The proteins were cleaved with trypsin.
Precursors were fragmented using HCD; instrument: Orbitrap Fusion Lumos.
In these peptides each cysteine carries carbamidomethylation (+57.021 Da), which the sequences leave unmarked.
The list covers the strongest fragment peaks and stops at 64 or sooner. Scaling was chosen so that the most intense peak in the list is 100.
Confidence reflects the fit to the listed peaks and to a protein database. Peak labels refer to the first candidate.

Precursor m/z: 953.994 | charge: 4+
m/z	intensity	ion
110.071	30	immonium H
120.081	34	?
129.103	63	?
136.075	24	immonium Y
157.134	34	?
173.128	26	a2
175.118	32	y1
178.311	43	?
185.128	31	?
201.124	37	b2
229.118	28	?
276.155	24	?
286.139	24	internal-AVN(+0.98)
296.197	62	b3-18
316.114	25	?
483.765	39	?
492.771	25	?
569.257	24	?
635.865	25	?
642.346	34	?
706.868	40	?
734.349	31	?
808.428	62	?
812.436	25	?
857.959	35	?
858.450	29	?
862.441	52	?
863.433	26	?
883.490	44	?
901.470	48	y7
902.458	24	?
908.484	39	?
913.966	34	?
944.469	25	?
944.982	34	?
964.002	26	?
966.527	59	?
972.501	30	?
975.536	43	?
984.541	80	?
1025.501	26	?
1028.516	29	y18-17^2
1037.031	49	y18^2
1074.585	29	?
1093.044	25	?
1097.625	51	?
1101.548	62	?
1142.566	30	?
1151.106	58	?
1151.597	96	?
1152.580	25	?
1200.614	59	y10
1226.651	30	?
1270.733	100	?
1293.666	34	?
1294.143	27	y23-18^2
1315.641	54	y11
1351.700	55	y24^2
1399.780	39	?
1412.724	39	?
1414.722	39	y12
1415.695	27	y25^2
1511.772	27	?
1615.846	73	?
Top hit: LSIVDVNNGAQPLYNAAHTHVLAVN(+0.98)GEIYNHQALR
Estimated confidence: 90%
Could also be: n/a
Modified residues: deamidation on N25; Molecular formula: C168H262N50O52; Calculated mass: 3811.9394 Da; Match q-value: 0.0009; Order taken from the database: L1-S2, I3-A10, P12-A17, H18-A23, G26-I28, Y29-L34